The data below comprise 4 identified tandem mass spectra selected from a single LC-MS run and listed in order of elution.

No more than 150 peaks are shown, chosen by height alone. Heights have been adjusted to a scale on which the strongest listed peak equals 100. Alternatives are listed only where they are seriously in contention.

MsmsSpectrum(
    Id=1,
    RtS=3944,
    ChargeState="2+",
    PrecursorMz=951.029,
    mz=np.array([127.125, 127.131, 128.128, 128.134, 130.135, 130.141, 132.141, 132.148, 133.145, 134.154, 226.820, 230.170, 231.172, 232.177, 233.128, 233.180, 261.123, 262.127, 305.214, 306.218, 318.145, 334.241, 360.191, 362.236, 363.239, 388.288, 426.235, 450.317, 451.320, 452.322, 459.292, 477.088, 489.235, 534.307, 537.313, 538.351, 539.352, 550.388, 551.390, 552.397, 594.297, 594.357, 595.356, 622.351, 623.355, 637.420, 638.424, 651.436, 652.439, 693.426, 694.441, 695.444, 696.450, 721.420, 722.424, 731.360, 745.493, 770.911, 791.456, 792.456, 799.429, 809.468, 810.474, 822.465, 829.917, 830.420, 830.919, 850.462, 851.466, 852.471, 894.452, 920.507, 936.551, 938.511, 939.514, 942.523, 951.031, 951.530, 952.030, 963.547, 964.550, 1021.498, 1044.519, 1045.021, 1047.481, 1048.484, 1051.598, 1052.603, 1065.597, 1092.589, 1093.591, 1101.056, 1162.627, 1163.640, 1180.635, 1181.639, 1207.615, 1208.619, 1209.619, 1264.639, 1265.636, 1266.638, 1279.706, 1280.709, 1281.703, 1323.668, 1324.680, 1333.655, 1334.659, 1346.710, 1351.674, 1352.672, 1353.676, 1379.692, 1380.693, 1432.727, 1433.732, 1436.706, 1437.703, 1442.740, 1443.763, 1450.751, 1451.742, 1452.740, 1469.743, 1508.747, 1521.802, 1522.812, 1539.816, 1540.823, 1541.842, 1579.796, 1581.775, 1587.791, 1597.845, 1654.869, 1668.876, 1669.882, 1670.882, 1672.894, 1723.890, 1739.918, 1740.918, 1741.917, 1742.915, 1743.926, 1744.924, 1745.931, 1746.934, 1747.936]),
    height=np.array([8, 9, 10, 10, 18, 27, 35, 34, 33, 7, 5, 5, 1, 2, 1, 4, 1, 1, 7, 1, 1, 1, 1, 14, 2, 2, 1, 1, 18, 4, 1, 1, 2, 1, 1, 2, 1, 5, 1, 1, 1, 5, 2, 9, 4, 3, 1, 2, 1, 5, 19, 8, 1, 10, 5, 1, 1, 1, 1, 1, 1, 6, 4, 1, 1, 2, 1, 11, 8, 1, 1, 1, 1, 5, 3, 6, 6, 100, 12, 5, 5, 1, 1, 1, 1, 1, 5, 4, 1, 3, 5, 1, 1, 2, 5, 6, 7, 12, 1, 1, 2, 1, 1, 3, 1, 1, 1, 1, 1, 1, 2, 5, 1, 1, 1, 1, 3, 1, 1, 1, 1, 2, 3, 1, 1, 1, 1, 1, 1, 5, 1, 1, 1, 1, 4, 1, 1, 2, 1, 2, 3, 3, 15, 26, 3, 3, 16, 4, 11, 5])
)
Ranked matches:
1. (+304.21)-GPYVELEDGSVK(+304.21) [0.99]
Matched peaks:
tag reporter 127.125
tag reporter 127.131
tag reporter 128.128
tag reporter 128.134
tag reporter 130.135
tag reporter 130.141
tag reporter 132.141
tag reporter 132.148
tag reporter 133.145
tag reporter 134.154
internal-PY-CO 233.128
internal-PY 261.123
internal-PY+i 262.127
whole tag 305.214
whole tag+i 306.218
a1 334.241
internal-PYV 360.191
b1 362.236
b1+i 363.239
y1 451.320
y1+i 452.322
b2 459.292
internal-PYVE 489.235
y2 550.388
y2+i 551.390
y2+2i 552.397
a3 594.357
a3+i 595.356
b3 622.351
b3+i 623.355
y3 637.420
y3+i 638.424
a4 693.426
y4 694.441
y4+i 695.444
y4+2i 696.450
b4 721.420
b4+i 722.424
internal-PYVELE 731.360
y5-H2O 791.456
y5-H2O+i 792.456
y5 809.468
y5+i 810.474
a5 822.465
b5 850.462
b5+i 851.466
b5+2i 852.471
y6-H2O 920.507
y6 938.511
y6+i 939.514
precursor-NH3^2 942.523
precursor^2 951.031
b6 963.547
b6+i 964.550
y7 1051.598
y7+i 1052.603
b7 1092.589
y8-H2O 1162.627
y8 1180.635
y8+i 1181.639
b8 1207.615
b9 1264.639
y9 1279.706
a10 1323.668
b10-H2O 1333.655
b10-H2O+i 1334.659
b10 1351.674
b11-H2O 1432.727
b11 1450.751
y11-H2O 1521.802
y11-H2O+i 1522.812
y11 1539.816

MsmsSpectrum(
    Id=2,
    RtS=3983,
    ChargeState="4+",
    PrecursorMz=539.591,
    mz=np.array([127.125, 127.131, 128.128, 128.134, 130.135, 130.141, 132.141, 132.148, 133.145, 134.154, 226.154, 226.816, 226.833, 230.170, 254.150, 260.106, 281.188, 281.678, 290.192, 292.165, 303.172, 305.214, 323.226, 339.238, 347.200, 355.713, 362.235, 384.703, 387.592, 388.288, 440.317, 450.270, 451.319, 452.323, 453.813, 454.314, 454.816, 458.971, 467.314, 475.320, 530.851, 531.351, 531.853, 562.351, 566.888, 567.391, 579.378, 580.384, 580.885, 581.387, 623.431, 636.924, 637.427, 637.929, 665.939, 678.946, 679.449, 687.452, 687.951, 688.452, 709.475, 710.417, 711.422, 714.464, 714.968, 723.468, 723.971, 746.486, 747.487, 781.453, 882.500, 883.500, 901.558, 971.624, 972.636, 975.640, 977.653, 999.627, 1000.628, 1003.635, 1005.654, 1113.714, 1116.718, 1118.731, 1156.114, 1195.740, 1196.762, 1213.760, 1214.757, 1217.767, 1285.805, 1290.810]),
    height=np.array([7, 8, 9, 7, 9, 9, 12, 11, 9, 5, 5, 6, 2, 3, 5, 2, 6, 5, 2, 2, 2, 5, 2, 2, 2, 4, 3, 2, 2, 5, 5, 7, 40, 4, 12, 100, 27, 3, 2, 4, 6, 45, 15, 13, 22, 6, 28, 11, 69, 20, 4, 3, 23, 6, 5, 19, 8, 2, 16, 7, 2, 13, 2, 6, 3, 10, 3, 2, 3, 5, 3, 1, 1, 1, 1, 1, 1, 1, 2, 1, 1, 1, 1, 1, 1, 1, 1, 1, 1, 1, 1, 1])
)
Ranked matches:
1. (+304.21)-GIK(+304.21)PGVITAMQK(+304.21) [0.99]
Matched peaks:
tag reporter 127.125
tag reporter 127.131
tag reporter 128.128
tag reporter 128.134
tag reporter 130.135
tag reporter 130.141
tag reporter 132.141
tag reporter 132.148
tag reporter 133.145
tag reporter 134.154
internal-PGV 254.150
internal-MQ 260.106
y2-NH3^2 281.678
y2^2 290.192
whole tag 305.214
y3-NH3^2 347.200
y3^2 355.713
b1 362.235
y1 451.319
y1+i 452.323
b3^2 454.314
b3^2+i 454.816
b2 475.320
b5^2 531.351
b5^2+i 531.853
y2-NH3 562.351
y2 579.378
y2+i 580.384
b6^2 580.885
b6^2+i 581.387
b7^2 637.427
b7^2+i 637.929
b8-H2O^2 678.946
b8-H2O^2+i 679.449
b8^2 687.951
b8^2+i 688.452
y3 710.417
y3+i 711.422
b9-H2O^2 714.464
b9-H2O^2+i 714.968
b9^2 723.468
b9^2+i 723.971
y4 781.453
y5 882.500
y5+i 883.500

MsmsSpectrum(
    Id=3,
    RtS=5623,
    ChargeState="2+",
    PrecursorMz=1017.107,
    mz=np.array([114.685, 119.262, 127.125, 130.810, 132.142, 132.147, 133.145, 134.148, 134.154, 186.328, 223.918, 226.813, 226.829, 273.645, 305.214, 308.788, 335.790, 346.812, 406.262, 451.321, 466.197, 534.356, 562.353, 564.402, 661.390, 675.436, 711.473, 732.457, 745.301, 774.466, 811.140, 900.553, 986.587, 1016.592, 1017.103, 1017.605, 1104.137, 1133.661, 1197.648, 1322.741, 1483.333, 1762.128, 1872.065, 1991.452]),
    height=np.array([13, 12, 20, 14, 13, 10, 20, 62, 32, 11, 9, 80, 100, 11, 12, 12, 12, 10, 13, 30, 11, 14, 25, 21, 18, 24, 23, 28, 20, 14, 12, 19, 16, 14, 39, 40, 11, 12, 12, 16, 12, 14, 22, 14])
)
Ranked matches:
1. (+304.21)-TGVLGPAFFQFLK(+304.21) [0.99]
Matched peaks:
tag reporter 127.125
tag reporter 132.142
tag reporter 132.147
tag reporter 133.145
tag reporter 134.148
tag reporter 134.154
whole tag 305.214
b1 406.262
y1 451.321
a3 534.356
b3 562.353
y2 564.402
b4 675.436
y3 711.473
b5 732.457
b7 900.553
y5 986.587
precursor^2 1017.103
precursor^2+i 1017.605
y6 1133.661
b10 1322.741

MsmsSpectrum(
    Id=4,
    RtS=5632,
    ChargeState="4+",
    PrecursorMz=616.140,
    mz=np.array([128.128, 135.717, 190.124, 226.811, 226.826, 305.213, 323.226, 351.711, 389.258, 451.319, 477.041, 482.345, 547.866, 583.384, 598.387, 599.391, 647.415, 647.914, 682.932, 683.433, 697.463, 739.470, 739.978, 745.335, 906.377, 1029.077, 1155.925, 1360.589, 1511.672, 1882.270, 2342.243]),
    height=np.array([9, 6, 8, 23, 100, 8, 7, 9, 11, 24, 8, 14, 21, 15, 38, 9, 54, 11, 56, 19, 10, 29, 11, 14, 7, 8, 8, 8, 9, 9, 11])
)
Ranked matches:
1. (+304.21)-K(+304.21)LIMAQALLSSVFK(+304.21) [0.99]
Matched peaks:
tag reporter 128.128
whole tag 305.213
y1 451.319
b3^2 482.345
b4^2 547.866
b5^2 583.384
y2 598.387
y2+i 599.391
b6^2 647.415
b6^2+i 647.914
b7^2 682.932
b7^2+i 683.433
b8^2 739.470
b8^2+i 739.978

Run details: In terms of species, the sample is from Bdellovibrio bacteriovorus HD100. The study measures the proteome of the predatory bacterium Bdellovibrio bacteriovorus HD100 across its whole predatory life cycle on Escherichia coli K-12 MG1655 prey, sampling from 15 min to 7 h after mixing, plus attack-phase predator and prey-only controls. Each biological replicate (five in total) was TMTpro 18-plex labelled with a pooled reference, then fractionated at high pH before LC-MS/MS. Sample conditions: strain: HD100 and K-12 MG1655; material: cell pellet; genotype: wild type; medium: Ca/HEPES buffer. Digestion: trypsin. The mass spectrometer was Orbitrap Fusion Lumos.